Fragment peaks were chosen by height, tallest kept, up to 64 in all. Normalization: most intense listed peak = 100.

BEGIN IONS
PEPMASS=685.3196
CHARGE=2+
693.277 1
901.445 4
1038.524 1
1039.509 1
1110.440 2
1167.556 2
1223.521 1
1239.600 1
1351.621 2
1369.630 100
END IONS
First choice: MAEHSHC(cam)SLGIK (confidence 0.90)
Calculated mass: 1368.6278 Da | Precursor mass error: -2.3 ppm | Share of listed intensity explained: 97% | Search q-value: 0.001 | Source protein: Acyl-coenzyme A synthetase ACSM2, mitochondrial (Acsm2, Q8K0L3) | Protein positions: 230-241 | Organism: Mus musculus | Precursor neutral mass: 1368.625 Da | Order not shown by the fragments: M1-A2, S5-H6, C7-G10
Interpreted peaks: 1369.630 = precursor, 901.445 = y(8), 1167.556 = y(10), 1110.440 = b(10), 1038.524 = y(9), 1223.521 = b(11), 693.277 = b(6)

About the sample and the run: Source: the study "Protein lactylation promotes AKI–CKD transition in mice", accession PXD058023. In terms of species, the sample is from Mus musculus. Recorded for this sample: material: kidney. Enzyme: trypsin. For these measurements the instrument was timsTOF Pro. Fragment m/z values are singly charged equivalents where a charge could be assigned, and as recorded otherwise.